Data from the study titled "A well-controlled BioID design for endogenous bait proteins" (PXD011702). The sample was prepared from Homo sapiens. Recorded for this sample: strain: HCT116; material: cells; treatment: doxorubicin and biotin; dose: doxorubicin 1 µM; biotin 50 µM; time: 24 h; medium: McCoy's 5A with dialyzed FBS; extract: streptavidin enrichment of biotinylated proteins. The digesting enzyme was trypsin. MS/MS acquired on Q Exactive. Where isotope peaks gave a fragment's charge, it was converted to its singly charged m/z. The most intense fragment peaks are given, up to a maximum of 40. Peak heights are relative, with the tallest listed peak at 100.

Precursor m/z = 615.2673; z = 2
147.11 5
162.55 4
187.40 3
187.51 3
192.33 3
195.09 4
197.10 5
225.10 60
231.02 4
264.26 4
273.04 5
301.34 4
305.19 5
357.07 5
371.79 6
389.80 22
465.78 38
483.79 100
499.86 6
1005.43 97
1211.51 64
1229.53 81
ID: HSPTEDEESAK (90%)
PTMs: none
Calculated mass: 1228.5208 Da
Precursor error: -0.6 ppm
Matched intensity: 48%
Bonds covered: 3 of 10
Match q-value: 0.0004
Protein: Microtubule-associated protein 1B (MAP1B, P46821)
Position in protein: 969-979
Species: Homo sapiens
Fragment ions: 147.11 [y1]; 305.19 [y3]; 1005.43 [y9]; 225.10 [b2]; 197.10 [a2]; 1229.53 [parent]